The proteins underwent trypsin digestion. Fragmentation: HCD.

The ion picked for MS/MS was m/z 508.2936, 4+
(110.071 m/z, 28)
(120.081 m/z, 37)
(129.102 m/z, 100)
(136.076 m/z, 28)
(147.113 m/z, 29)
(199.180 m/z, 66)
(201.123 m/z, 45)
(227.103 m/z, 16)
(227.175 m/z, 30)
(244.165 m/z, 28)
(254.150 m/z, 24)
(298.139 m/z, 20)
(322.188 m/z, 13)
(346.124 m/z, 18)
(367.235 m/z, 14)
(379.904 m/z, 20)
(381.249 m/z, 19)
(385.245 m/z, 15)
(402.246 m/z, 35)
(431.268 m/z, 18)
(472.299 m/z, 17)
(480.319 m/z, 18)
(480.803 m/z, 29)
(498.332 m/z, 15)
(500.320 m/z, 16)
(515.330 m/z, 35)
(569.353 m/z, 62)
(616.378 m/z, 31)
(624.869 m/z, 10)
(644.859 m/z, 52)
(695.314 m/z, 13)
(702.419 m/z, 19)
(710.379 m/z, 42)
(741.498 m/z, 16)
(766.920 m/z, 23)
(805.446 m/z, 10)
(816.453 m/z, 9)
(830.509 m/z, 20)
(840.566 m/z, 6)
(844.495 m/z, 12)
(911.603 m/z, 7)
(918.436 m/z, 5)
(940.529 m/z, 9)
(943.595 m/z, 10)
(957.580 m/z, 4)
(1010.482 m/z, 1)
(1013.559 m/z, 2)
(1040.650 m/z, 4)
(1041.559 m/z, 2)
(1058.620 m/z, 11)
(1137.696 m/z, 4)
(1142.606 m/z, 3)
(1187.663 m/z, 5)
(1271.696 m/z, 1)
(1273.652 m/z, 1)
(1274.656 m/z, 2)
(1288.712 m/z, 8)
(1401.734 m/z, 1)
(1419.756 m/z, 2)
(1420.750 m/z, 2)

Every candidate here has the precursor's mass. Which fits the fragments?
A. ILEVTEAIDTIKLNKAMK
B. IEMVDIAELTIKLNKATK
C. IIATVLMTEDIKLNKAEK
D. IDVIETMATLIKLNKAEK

Final answer: C, IIATVLMTEDIKLNKAEK. How many b and y ions does each candidate match? 2 for A, 1 for B, 15 for C and 5 for D.

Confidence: near certain, 99%
Peak assignments: y1-18 129.102; y1 147.113; a2 199.180; b2 227.175; int(TED) 346.124; b4-18 381.249; int(IATV) 385.245; y8^2 472.299; b5-18 480.319; b5 498.332; y11^2 644.859; y6 702.419; y12^2 710.379; y13^2 766.920; y14^2 816.453; y7 830.509; y8 943.595; y9 1058.620; y10 1187.663; y11 1288.712; y12-18 1401.734; y12 1419.756; y12 isotope 1420.750